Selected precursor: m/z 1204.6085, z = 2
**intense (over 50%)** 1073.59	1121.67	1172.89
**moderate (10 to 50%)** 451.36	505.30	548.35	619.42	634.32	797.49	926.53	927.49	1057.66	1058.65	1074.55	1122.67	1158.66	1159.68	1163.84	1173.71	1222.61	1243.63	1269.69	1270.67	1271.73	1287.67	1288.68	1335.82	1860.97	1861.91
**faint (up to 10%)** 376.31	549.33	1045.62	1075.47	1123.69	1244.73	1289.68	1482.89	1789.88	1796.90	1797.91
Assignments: 451.36 = y1; 548.35 = y2; 619.42 = y3; 1121.67 = y7; 1222.61 = y8; 1335.82 = y9; 1482.89 = y10; 376.31 = b1; 505.30 = b2; 634.32 = b3; 797.49 = b4; 926.53 = b5; 1073.59 = b6; 1287.67 = b8; 1789.88 = b12; 1860.97 = b13; 1269.69 = b8-H2O; 1045.62 = a6; 1158.66 = a7; 549.33 = y2 isotope; 927.49 = b5 isotope; 1074.55 = b6 isotope; 1122.67 = y7 isotope; 1270.67 = b8-H2O isotope; 1288.68 = b8 isotope; 1861.91 = b13 isotope
Sequence: [iTRAQ8plex]-AEEYEFLTPM[Oxidation]EEAPK[iTRAQ8plex]
Chance of being right: 99%
Molecular formula: C94[13C]14H166N22[15N]2O35S; Error: -2.2 ppm; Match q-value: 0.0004; From protein: Rho GDP-dissociation inhibitor 1 (Arhgdia, Q5XI73); Residues the ladder does not order: P9-E12

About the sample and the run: Biological source: Rattus rattus. The sample: material: INS-1E insulinoma cells; strain: INS-1E. The protease here was trypsin. Acquired on LTQ Orbitrap Velos with CID. Fragment m/z values are accurate only to about 0.5.